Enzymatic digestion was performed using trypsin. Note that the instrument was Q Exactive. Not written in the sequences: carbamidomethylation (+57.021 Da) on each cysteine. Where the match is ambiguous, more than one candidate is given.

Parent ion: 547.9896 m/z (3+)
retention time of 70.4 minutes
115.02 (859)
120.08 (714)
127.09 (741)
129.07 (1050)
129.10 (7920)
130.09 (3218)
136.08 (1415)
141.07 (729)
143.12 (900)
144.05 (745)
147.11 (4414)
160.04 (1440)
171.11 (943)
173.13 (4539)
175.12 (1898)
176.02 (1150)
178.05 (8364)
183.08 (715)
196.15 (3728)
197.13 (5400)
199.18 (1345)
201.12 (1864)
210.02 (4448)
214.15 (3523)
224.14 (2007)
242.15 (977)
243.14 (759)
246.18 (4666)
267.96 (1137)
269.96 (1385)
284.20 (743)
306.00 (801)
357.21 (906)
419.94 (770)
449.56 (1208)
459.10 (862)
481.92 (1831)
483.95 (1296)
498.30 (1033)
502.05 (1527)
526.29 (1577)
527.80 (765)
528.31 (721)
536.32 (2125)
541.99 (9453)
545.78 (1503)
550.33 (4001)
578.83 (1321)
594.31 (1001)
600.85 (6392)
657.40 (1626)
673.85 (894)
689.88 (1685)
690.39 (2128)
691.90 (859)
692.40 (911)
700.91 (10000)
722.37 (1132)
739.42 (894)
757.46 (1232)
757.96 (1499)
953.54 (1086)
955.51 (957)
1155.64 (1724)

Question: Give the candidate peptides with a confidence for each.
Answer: QLSLTPRTEKIEVK (prob. 99%)

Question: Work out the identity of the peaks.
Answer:
ion	m/z
y1-H2O+	129.10
y1-NH3+	130.09
y1+	147.11
internal LS-CO	173.13
internal LS	201.12
a2+	214.15
b2-H2O+	224.14
b2+	242.15
internal IE	243.14
y2+	246.18
y3-H2O+	357.21
b5-NH3+	526.29
precursor-H2O+++	541.99
y9++	550.33
y10++	600.85
y11++	657.40
b12-H2O++	689.88
b12-H2O++ isotope	690.39
y12-H2O++	691.90
y12-H2O++ isotope	692.40
y12++	700.91
b13-H2O++	739.42